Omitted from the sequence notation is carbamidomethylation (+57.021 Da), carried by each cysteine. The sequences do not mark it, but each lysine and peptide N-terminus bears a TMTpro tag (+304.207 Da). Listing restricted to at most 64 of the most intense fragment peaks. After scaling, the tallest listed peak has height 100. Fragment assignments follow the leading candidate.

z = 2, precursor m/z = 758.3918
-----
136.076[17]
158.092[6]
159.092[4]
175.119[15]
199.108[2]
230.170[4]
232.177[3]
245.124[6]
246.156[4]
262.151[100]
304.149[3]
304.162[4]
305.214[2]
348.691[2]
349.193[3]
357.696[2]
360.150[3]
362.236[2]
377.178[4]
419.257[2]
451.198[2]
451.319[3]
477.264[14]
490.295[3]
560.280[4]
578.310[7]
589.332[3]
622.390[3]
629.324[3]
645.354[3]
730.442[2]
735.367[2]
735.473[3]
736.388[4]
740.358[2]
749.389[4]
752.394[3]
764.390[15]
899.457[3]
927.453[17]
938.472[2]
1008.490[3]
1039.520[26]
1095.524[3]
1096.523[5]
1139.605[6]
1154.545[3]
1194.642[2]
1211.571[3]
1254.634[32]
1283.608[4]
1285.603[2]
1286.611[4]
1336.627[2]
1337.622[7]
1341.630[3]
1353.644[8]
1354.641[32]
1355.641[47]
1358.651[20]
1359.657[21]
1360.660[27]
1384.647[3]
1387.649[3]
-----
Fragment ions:
ion	m/z
immonium Y	136.076
y1-NH3	158.092
immonium W	159.092
y1	175.119
y2-NH3	245.124
y2	262.151
cleaved tag	305.214
y3-NH3	360.150
b1	362.236
y3	377.178
int(TWY)	451.198
b2	477.264
b3	578.310
y5	589.332
y6-NH3	735.367
precursor-H2O++	749.389
y6	752.394
b4	764.390
a5	899.457
b5	927.453
y7	938.472
y8	1039.520
b7	1139.605
y9	1154.545
b8	1254.634
Proposed sequence: GDTWYLVDSR
Posterior probability: 99%
Modifications: only the fixed ones
Chemical formula: C62[13C]7H103N15[15N]2O21
Mass error: +0.0 ppm
Backbone bonds with an ion: 8 of 9
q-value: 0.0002
From protein: Ubiquitin carboxyl-terminal hydrolase 15 (Usp15, Q8R5H1)
Taxon: Mus musculus
Neutral mass: 1514.769 Da
Residues whose order the peaks leave open: L6-V7

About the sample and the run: Sample: Mus musculus. Sample details: extract: streptavidin-enriched biotinylated proteins; fraction: fraction 5. Protease for the digest: trypsin. Fragment ions were generated by HCD.